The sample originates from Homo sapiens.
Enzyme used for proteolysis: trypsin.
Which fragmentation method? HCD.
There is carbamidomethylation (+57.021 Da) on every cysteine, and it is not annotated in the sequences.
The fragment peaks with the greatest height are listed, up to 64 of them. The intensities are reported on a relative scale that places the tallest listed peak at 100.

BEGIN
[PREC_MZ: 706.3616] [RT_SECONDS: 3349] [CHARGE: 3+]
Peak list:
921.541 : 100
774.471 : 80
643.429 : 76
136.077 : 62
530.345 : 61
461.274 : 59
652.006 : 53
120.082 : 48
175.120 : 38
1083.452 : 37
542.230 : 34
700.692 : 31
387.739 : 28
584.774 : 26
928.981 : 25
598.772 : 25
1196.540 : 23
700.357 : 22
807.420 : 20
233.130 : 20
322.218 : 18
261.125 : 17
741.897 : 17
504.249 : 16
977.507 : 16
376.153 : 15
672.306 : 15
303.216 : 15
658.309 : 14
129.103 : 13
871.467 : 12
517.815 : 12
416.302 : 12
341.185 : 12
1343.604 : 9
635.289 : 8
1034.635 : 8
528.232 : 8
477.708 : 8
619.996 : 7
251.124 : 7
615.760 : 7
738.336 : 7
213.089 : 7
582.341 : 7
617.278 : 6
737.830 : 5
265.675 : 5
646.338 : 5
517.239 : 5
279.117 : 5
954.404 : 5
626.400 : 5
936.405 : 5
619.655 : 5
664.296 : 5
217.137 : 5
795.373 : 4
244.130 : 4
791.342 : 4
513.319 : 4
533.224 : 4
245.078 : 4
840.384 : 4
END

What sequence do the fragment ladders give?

With m/z 706.3616 and charge 3+, the precursor has a neutral mass of 2116.063 Da.

y series from the C-terminal end, starting value H2O + H+ (19.018):
y1 175.120: +156.102 = R
y2 303.216: +128.096 = K
y3 416.302: +113.086 = L/I
y4 530.345: +114.043 = N
y5 643.429: +113.084 = L/I
y6 774.471: +131.042 = M
y7 921.541: +147.070 = F
y8 1034.635: +113.094 = L/I
Taking the last y ion from MH+ leaves 1082.44 = a stretch of undetermined residues

For the b series, read from the N-terminus and start from a proton (1.007):
b2 261.125: +260.118 = a gap that may be L/I + M(+15.99), or P + Y (this step gives no order)
b3 376.153: +115.028 = D
b4 504.249: +128.096 = K
b5 635.289: +131.040 = M
b? 954.404: +319.115 = a stretch of undetermined residues
b? 1083.452: +129.048 = E
b? 1196.540: +113.088 = L/I
b? 1343.604: +147.064 = F

Combined: <gap 260.118>DKM<gap 319.115>ELFMLNLKR. These steps give only the mass of each gap. Any L could be I.

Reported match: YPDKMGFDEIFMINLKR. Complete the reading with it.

Gap 260.118 -> YP (260.116)
Gap 319.115 -> GFD (319.117)
Whole peptide: calculated 2116.049 Da, measured 2116.063.

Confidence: 99%
Fragment ions:
mz,ion
120.082,imm(F)
136.077,imm(Y)
175.120,y1
213.089,internal-PD
233.130,a2
244.130,internal-DK
245.078,internal-DE
251.124,internal-FM-CO
261.125,b2
265.675,y4²⁺
279.117,internal-FM
303.216,y2
322.218,y5²⁺
341.185,internal-PDK
376.153,b3
387.739,y6²⁺
416.302,y3
461.274,y7²⁺
477.708,b8²⁺
504.249,b4
513.319,y4-NH3
517.815,y8²⁺
530.345,y4
533.224,b9-H2O²⁺
542.230,b9²⁺
582.341,y9²⁺
598.772,b10²⁺
617.278,b5-H2O
619.655,y15³⁺
619.996,y15³⁺ M+1
626.400,y5-NH3
635.289,b5
643.429,y5
652.006,y16³⁺
672.306,b11²⁺
700.357,prec-H2O³⁺
700.692,prec-NH3³⁺
737.830,b12²⁺
738.336,b12²⁺ M+1
741.897,y12²⁺
774.471,y6
807.420,y13²⁺
871.467,y14²⁺
921.541,y7
928.981,y15²⁺
936.405,b8-H2O
954.404,b8
977.507,y16²⁺
1034.635,y8
1083.452,b9
1196.540,b10
1343.604,b11